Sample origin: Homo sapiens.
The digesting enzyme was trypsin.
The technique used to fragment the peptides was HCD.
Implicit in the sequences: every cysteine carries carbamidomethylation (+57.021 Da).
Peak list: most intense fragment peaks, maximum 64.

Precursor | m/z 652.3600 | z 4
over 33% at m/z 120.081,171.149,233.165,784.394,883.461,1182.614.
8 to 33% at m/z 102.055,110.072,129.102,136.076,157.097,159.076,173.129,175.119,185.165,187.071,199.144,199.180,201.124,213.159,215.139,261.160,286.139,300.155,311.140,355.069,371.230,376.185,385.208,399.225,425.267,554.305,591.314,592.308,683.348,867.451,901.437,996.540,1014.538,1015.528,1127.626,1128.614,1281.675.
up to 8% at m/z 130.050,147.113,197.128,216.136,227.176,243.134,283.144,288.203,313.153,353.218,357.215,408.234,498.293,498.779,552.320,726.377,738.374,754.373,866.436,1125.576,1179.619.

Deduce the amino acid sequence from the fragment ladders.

Taking the precursor at m/z 652.3600 with its charge of 4+, we get a neutral mass of 2605.411 Da.

Beginning at water plus a proton (19.018), read the y ions from the C-terminus:
y1 175.119: +156.101 = R
y2 288.203: +113.084 = L/I
y3 425.267: +137.064 = H
y4 554.305: +129.038 = E
y5 683.348: +129.043 = E
y6 784.394: +101.046 = T
y7 883.461: +99.067 = V
y8 996.540: +113.079 = L/I
y9 1125.576: +129.036 = E
y10 1182.614: +57.038 = G
y11 1281.675: +99.061 = V
Mass difference, last y ion to MH+: 1324.74 = unidentified residues

Series: b; read from: N-terminus; start: a proton (1.007):
b2 261.160: +260.153 = tentatively F + L/I, order unknown
b3 376.185: +115.025 = D
b5 591.314: +215.129 = tentatively K + S, order unknown
b6 738.374: +147.060 = F
b7 901.437: +163.063 = Y
b8 1014.538: +113.101 = L/I
b9 1127.626: +113.088 = L/I

Joining the ladders at b 1127.626 and y 1281.675: 198.12 = maybe V + V

That gives [gap 260.153]D[gap 215.129]FYLL[gap 198.12]VGELVTEEHLR; these steps do not settle the rest. Any L could be I.

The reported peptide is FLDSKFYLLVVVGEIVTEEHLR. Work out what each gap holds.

FL accounts for the 260.153 gap (calc. 260.152).
SK accounts for the 215.129 gap (calc. 215.127).
VV accounts for the 198.12 gap (calc. 198.137).
Calculated mass 2605.416 Da; observed 2605.411 Da.

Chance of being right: 99%
Peaks accounted for: 175.119 = y1, 288.203 = y2, 425.267 = y3, 554.305 = y4, 683.348 = y5, 784.394 = y6, 883.461 = y7, 996.540 = y8, 498.779 = y8++, 1125.576 = y9, 1182.614 = y10, 1281.675 = y11, 261.160 = b2, 376.185 = b3, 591.314 = b5, 738.374 = b6, 901.437 = b7, 1014.538 = b8, 1127.626 = b9, 408.234 = y3-NH3, 866.436 = y7-NH3, 233.165 = a2, 129.102 = internal-VG-CO, 157.097 = internal-VG, 159.076 = internal-GE-CO, 171.149 = internal-VV-CO, 173.129 = internal-VT-CO, 185.165 = internal-LV-CO, 187.071 = internal-GE, 199.144 = internal-VV, 199.180 = internal-LL-CO, 201.124 = internal-VT, 213.159 = internal-LV, 215.139 = internal-EI-CO, 216.136 = internal-SK, 227.176 = internal-LL, 243.134 = internal-EI, 283.144 = internal-FY-CO, 286.139 = internal-VGE, 300.155 = internal-GEI, 311.140 = internal-FY, 385.208 = internal-VVGE, 399.225 = internal-VGEI, 552.320 = internal-KFYL, 102.055 = imm E, 110.072 = imm H, 120.081 = imm F, 136.076 = imm Y